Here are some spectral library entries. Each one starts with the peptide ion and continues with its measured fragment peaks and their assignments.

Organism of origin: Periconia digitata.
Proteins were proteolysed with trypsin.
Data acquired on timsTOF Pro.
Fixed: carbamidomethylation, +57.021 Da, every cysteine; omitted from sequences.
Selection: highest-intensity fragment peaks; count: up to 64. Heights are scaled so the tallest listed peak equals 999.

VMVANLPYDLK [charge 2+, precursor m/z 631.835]
203.119	21	a2
231.118	69	b2
260.193	42	y2
330.180	23	b3
332.180	25	?
375.219	25	y3
376.147	130	internal PYD
378.147	20	?
398.239	19	internal VANL
400.177	48	?
401.213	36	b4
417.196	23	?
441.205	19	?
459.244	16	?
469.243	21	?
471.231	93	?
489.231	41	internal LPYD
495.289	19	?
517.296	28	?
529.274	50	?
545.258	19	?
575.324	26	?
582.810	25	?
583.319	43	?
588.297	22	?
600.361	30	?
603.285	48	?
613.316	18	?
615.820	23	?
617.321	50	y5-H2O
628.341	20	b6
629.345	59	?
635.334	434	y5
636.337	686	?
661.362	37	?
674.305	28	?
748.416	218	y6
750.422	27	?
759.404	20	?
774.377	27	?
788.393	45	?
846.438	29	?
862.462	134	y7
863.464	460	?
871.438	19	b8-NH3
888.469	22	b8
917.479	34	?
933.496	313	y8
934.500	999	?
944.452	26	?
945.477	40	?
997.482	26	?
1014.563	16	y9-H2O
1016.543	85	?
1032.563	164	y9
1032.931	21	?
1033.330	35	?
1033.567	948	?
1117.579	27	?
1119.550	16	?
1164.611	139	?
1221.646	147	?
1246.667	29	?
1265.663	51	?
Confidence in the match: 99%

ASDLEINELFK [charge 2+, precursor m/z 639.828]
243.129	21	?
274.099	85	b3
294.174	20	?
321.112	24	?
387.179	67	?
408.262	27	?
445.191	24	internal SDLE
453.203	43	?
455.246	24	?
457.268	21	?
468.203	30	?
471.227	36	?
488.237	70	?
502.276	20	?
503.778	29	?
516.227	154	b5
536.301	80	y4
537.314	37	?
558.278	19	?
565.787	27	?
574.749	23	?
578.303	25	?
596.320	30	?
601.318	48	a6
604.303	81	y10++
611.300	36	b6-H2O
622.323	27	?
629.310	106	b6
631.773	21	?
650.346	432	y5
657.312	35	?
690.369	26	?
692.395	20	?
694.395	20	?
715.301	50	?
717.370	62	?
736.321	19	?
746.398	93	y6-NH3
763.428	883	y6
821.426	63	?
854.369	24	?
873.397	39	?
874.465	93	y7-H2O
892.472	999	y7
903.449	19	?
933.467	26	?
950.499	34	?
952.464	37	?
985.479	52	b9
997.422	19	?
1005.553	412	y8
1006.714	19	?
1007.559	52	?
1020.531	24	?
1063.561	115	?
1104.568	54	?
1117.556	39	?
1119.553	76	?
1120.587	268	y9
1164.608	28	?
1199.576	48	?
1207.614	38	y10
1260.640	67	?
1278.660	289	?
Confidence in the match: 99%